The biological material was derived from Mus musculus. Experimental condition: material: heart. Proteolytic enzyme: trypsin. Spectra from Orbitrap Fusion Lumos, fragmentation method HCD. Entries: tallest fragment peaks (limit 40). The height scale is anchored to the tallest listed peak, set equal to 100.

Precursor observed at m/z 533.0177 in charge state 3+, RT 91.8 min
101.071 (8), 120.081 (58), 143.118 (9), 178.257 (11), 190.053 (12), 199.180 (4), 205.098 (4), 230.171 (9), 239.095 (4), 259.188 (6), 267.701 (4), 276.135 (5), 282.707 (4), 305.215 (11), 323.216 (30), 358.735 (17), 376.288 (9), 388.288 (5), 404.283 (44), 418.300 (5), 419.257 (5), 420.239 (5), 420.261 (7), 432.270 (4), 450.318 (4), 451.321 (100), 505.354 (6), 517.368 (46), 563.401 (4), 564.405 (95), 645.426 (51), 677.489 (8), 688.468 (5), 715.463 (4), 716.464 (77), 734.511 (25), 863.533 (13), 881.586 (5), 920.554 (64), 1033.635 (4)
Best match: [TMTpro]-VIQAFGILK[TMTpro]
Estimated confidence: near certain, 99%
Monoisotopic mass: 1596.0260 Da | Bonds covered: 8 of 8 | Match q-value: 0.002 | Protein match: Fumarate hydratase, mitochondrial (Fh, P97807) | Position in protein: 89-97 | Neutral mass: 1596.031 Da | Residues the ladder does not order: none
Marked peaks: Imm-Q 101.071 | Imm-F 120.081 | int. FG 205.098 | int. AFG 276.135 | y2^2 282.707 | tag ion 305.215 | a1 376.288 | b1 404.283 | y1 451.321 | b2 517.368 | y2 564.405 | b3 645.426 | y3 677.489 | a4 688.468 | b4 716.464 | y4 734.511 | b5 863.533 | y5 881.586 | b6 920.554 | b7 1033.635